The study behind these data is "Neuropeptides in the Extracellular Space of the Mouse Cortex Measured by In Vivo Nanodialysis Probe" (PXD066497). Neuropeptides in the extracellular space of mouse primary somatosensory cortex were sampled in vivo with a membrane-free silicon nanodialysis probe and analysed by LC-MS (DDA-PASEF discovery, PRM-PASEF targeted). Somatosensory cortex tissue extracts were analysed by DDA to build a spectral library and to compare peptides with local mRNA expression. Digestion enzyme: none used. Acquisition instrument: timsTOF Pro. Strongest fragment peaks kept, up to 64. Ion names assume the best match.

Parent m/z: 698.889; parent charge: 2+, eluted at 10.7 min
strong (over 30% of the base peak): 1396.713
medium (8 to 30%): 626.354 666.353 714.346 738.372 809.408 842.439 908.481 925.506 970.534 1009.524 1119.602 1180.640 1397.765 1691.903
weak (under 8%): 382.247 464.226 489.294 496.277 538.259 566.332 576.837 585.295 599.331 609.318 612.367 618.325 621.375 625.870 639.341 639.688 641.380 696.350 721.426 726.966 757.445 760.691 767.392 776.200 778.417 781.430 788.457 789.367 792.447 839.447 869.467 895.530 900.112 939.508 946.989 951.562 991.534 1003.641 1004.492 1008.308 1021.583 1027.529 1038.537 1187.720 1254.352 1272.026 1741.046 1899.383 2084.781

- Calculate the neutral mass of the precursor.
  Subtract 1.00728 from the m/z and multiply the result by 2: 1395.763 Da.

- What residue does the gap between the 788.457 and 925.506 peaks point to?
  Taking the difference yields 137.049, in agreement with histidine (H), residue mass 137.059.

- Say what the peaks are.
  - 489.294: y4
- 788.457: y7 +EAV
- 925.506: y8 +H
- 738.372: b7
- 809.408: b8 +A
- 908.481: b9 +V
- 1009.524: b10 +T
- 991.534: b10-H2O
- 1119.602: b11-H2O

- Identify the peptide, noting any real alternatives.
  VATSIHEAVTKIQ [secure]

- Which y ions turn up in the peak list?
  y4, y7 and y8.

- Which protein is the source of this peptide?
  Aspartate aminotransferase, cytoplasmic (Got1, P05201), residues 401 to 413.

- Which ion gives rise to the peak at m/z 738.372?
  m/z 738.372 is identified as b7, representing the first 7 residues (VATSIHE), charge 1+.